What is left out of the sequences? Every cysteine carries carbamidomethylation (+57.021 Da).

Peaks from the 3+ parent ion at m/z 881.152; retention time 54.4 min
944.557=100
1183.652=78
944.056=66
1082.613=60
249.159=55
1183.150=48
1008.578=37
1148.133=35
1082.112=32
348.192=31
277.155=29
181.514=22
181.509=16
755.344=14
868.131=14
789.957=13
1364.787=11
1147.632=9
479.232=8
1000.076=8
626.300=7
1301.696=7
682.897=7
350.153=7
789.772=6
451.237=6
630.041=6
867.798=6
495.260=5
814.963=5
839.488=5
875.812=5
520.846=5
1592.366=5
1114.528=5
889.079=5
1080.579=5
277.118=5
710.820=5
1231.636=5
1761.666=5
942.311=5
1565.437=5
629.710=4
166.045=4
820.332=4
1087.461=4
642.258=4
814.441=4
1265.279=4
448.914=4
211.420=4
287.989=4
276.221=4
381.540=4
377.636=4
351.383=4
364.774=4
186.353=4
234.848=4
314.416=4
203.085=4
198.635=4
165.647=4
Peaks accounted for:
1364.787,y12
682.897,y12(2+)
944.056,y17(2+)
1008.578,y18(2+) +E
1082.112,y19(2+) +F
1147.632,y20(2+) +M
1183.150,y21(2+) +A
277.155,b2 +YI
348.192,b3 +A
479.232,b4 +M
626.300,b5 +F
755.344,b6 +E
249.159,a2
451.237,a4
203.085,int(AM)
277.118,int(FE)
350.153,int(AMF)
944.557,y17(2+) isotope
1082.613,y19(2+) isotope
1183.652,y21(2+) isotope
Assignment: YIAMFEPLVNVPERPLVVENALK
Match confidence: 90%
Formula: C123H197N29O33S
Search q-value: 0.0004
Source protein: non-specific serine/threonine protein kinase (Mut9, Q8W1K7)
Position in protein: 407-429
Measured neutral mass: 2640.434 Da

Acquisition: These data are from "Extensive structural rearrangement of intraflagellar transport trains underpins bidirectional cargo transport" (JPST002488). This sample is of Chlamydomonas reinhardtii origin. Sample details: strain: CC-4422 (dhc1b-3, mt+); genotype: dhc1b-3 temperature-sensitive dynein-2 heavy chain mutant; material: cilia; treatment: 34 °C for 10 hours, in situ DSSO cross-linking; medium: Tris-acetate-phosphate (TAP); extract: DSSO cross-linked peptides, size exclusion chromatography fraction; fraction: SEC A4. Protease for the digest: trypsin. The mass spectrometer used for acquisition was Orbitrap Eclipse.